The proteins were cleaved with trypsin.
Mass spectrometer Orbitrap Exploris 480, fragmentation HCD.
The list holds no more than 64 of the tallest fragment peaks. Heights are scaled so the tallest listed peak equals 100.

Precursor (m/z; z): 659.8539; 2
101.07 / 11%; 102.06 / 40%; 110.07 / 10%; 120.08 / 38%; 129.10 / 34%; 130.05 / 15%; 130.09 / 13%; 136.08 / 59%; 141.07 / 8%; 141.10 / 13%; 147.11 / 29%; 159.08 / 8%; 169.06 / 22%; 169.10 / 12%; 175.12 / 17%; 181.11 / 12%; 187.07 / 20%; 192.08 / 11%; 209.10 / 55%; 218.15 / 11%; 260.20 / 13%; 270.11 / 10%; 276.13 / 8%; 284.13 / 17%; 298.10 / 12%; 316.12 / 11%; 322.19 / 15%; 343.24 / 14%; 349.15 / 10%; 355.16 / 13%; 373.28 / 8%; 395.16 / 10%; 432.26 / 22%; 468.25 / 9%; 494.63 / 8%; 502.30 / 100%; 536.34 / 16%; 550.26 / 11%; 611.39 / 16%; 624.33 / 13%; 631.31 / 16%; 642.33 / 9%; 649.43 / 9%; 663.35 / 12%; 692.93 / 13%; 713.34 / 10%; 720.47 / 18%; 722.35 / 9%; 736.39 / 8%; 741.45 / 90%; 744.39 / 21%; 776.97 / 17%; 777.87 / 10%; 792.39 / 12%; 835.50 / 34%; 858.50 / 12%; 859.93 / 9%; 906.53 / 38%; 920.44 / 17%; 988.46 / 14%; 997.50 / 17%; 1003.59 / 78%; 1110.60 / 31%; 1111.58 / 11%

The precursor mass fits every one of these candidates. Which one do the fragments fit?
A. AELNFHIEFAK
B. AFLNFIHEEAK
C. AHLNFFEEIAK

It's C: AHLNFFEEIAK. Matched fragment ions of the b and y series: 4 for A, 3 for B and 9 for C.

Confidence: 90%
Matched peaks: 102.06 = immonium E, 110.07 = immonium H, 120.08 = immonium F, 129.10 = y1-H2O, 130.09 = y1-NH3, 147.11 = y1, 181.11 = a2, 209.10 = b2, 218.15 = y2, 322.19 = b3, 624.33 = y10++, 736.39 = y6, 988.46 = b8, 997.50 = y8, 1110.60 = y9